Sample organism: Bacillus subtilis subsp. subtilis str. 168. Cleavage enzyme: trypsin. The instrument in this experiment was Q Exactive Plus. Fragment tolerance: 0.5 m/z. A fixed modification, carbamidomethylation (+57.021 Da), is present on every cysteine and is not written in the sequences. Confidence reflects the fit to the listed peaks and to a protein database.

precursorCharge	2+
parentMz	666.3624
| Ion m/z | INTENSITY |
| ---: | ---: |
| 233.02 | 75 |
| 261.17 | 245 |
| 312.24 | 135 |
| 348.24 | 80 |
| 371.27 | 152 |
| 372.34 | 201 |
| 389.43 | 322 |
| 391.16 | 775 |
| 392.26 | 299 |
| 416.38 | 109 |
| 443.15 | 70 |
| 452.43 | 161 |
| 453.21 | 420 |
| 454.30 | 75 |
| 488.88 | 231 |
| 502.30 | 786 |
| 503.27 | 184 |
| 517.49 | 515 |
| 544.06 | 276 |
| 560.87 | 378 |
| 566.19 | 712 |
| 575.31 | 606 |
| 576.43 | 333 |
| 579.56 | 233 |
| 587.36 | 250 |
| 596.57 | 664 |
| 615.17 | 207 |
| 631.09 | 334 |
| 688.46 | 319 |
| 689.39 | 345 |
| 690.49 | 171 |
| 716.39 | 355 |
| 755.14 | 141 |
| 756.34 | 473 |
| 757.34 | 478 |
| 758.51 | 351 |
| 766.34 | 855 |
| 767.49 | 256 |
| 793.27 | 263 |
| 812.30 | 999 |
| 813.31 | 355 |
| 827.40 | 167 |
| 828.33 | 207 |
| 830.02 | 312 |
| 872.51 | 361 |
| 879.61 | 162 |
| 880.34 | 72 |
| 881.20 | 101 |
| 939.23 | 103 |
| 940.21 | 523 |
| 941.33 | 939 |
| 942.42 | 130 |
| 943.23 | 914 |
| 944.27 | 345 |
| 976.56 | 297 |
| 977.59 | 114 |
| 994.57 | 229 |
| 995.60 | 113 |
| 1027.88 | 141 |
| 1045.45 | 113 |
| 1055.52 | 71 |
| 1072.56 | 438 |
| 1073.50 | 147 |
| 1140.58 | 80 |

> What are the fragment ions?
261.17 → y(2)
502.30 → y(4)
766.34 → y(6)
879.61 → y(7)
994.57 → y(8)
453.21 → b(4)
566.19 → b(5)
371.27 → y(3)-H2O
976.56 → y(8)-H2O
488.88 → y(8)-H2O++
454.30 → b(4) isotope
503.27 → y(4) isotope
767.49 → y(6) isotope
977.59 → y(8)-H2O isotope
995.60 → y(8) isotope

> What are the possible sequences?
[Gln->pyro-Glu]-QIIDLTYIQNK (confidence 99%)

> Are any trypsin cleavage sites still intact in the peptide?
No missed cleavages.

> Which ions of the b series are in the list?
b4 and b5.

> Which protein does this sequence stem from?
RNA polymerase sigma-B factor (sigB, P06574), residues 212 to 222.

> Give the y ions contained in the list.
y2, y4, y6, y7 and y8.